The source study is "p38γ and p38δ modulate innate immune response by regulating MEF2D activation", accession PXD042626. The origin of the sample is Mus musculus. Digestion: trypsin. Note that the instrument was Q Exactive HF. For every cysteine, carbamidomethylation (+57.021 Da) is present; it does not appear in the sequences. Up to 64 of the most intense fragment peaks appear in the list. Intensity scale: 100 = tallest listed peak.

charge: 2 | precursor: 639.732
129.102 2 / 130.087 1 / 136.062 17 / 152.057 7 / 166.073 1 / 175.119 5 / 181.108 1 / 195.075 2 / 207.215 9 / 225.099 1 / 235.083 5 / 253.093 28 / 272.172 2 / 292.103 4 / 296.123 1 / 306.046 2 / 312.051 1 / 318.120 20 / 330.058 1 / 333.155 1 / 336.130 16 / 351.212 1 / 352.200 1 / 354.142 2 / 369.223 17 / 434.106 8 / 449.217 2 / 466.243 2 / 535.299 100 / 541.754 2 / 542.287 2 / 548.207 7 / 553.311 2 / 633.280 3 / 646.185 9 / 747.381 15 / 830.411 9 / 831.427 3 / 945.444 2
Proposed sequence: HDT[Phospho]PDPS[Phospho]PPR (prob. 99%)
Mods: phosphorylation on T3 and phosphorylation on S7
Molecular formula: C47H73N15O23P2
Intensity explained: 69%
Bond coverage: 6 of 9
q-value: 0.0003
Species: Mus musculus
Neutral mass: 1277.449 Da
Order taken from the database: H1-D2, P4-D5, P6-S7
Peak identities: y1+ = 175.119 | a2+ = 225.099 | b2-H2O+ = 235.083 | b2+ = 253.093 | y2+ = 272.172 | b3-H3PO4+ = 336.130 | y3-H2O+ = 351.212 | y3-NH3+ = 352.200 | y3+ = 369.223 | b3+ = 434.106 | y5-H3PO4+ = 535.299 | b5-H3PO4+ = 548.207 | y5+ = 633.280 | b5+ = 646.185 | y7-H3PO4+ = 747.381